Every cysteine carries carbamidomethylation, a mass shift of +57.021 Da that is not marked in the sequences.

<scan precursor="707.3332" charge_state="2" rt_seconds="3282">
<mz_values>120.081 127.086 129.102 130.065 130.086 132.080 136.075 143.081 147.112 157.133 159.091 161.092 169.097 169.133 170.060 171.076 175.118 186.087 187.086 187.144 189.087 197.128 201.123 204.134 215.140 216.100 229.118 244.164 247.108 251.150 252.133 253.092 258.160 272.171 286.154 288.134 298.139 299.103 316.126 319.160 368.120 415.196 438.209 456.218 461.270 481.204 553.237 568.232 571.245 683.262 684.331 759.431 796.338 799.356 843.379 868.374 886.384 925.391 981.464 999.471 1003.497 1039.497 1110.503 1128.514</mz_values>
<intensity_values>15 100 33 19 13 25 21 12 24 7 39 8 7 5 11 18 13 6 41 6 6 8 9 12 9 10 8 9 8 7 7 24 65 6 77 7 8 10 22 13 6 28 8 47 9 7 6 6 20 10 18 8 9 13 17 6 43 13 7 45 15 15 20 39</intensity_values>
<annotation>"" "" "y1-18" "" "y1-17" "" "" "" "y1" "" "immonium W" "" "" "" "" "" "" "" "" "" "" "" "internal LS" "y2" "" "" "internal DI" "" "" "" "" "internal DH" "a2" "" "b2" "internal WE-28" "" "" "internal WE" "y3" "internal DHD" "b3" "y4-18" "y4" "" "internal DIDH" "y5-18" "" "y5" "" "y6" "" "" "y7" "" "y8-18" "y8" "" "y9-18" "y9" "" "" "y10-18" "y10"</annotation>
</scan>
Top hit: VWELSDIDHDGK
Conf.: 99%
Modifications: none; Elemental formula: C62H92N16O22; Calculated mass: 1412.6572 Da; Share of listed intensity explained: 57%; Bond coverage: 10 of 11; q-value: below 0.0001; Taxon: Mus musculus; Measured neutral mass: 1412.652 Da

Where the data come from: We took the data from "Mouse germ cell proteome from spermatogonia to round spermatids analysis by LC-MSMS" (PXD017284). Sample organism: Mus musculus. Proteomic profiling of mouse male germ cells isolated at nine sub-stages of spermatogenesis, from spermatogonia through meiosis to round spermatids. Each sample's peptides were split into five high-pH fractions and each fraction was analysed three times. Recorded for this sample: material: male germ cells; fraction: fraction 1. Enzyme used for proteolysis: trypsin. Instrument: Q Exactive HF; fragmentation: HCD.